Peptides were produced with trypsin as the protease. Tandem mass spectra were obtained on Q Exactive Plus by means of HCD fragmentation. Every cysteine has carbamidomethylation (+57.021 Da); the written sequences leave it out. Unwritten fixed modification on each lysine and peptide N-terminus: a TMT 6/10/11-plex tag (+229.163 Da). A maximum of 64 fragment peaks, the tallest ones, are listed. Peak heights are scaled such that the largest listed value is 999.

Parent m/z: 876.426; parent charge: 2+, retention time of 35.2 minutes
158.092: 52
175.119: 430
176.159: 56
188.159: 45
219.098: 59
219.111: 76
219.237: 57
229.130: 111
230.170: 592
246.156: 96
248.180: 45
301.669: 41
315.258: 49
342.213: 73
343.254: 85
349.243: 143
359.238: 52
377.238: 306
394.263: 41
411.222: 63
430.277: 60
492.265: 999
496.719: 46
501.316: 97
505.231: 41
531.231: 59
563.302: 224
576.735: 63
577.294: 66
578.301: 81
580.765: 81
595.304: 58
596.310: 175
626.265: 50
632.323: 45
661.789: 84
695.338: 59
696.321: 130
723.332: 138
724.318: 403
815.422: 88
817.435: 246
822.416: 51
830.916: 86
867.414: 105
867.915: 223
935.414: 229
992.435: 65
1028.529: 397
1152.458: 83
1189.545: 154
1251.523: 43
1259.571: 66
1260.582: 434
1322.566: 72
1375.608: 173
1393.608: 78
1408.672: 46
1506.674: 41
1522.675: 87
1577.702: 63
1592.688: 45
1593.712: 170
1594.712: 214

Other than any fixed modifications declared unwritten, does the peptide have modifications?
Yes, deamidation on N6.

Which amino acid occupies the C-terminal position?
R, that is, arginine.

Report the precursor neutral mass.
Result 1750.837 Da; calc: (m/z − 1.00728) × 2.

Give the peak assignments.
175.119	y1
246.156	y2
359.238	y3
430.277	y4
501.316	y5
817.435	y8
1189.545	y11
1260.582	y12
1375.608	y13
377.238	b1
492.265	b2
563.302	b3
723.332	b4
935.414	b6
992.435	b7
1152.458	b8
1251.523	b9
1322.566	b10
1393.608	b11
158.092	y1-NH3
229.130	y2-NH3
342.213	y3-NH3
349.243	a1
695.338	a4
867.414	precursor-H2O^2+
867.915	precursor-NH3^2+
230.170	intact tag

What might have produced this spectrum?
FDACPN[+0.9840]GCVAAIAR
Certainty: 98%

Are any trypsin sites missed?
No missed cleavages.

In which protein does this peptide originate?
Dissimilatory-type sulfite reductase subunit alpha (dsrA, A0A6P1ZMT0), residues 218 to 231.

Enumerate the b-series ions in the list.
b1, b2, b3, b4, b6, b7, b8, b9, b10 and b11.